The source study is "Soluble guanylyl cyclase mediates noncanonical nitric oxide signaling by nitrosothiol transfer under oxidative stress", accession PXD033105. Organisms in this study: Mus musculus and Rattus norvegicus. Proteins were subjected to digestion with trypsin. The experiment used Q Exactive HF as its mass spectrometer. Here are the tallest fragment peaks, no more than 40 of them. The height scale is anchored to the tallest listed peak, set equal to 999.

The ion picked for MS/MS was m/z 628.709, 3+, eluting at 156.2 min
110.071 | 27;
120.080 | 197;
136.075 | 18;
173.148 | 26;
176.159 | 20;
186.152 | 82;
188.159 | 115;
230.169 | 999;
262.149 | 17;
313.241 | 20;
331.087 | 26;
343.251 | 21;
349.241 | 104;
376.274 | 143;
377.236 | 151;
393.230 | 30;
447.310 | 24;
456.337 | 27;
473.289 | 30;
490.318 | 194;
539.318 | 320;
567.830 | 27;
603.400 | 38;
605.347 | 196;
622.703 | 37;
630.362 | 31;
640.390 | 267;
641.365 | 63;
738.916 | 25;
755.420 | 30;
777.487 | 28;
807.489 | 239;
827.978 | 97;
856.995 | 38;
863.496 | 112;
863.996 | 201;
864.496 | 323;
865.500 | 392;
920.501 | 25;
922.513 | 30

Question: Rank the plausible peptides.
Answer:
  [TMT6plex]-FLDK[TMT6plex]DGFINK[TMT6plex], probability 0.99

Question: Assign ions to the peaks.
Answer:
376.274,y1
603.400,y3
807.489,y5
922.513,y6
640.390,y7^2+
377.236,b1
490.318,b2
605.347,b3
539.318,b5^2+
567.830,b6^2+
641.365,b7^2+
473.289,y2-17
349.241,a1
622.703,prec-18^3+
120.080,immonium F
230.169,cleaved tag

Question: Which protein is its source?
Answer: Cytochrome P450 1B1 (Cyp1b1, Q64429, Mus musculus), residues 445 to 454 (shared; other genes: 2).

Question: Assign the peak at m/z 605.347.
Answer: You are looking at b3 at m/z 605.347, which corresponds to the first 3 residues (FLD), charge 1+.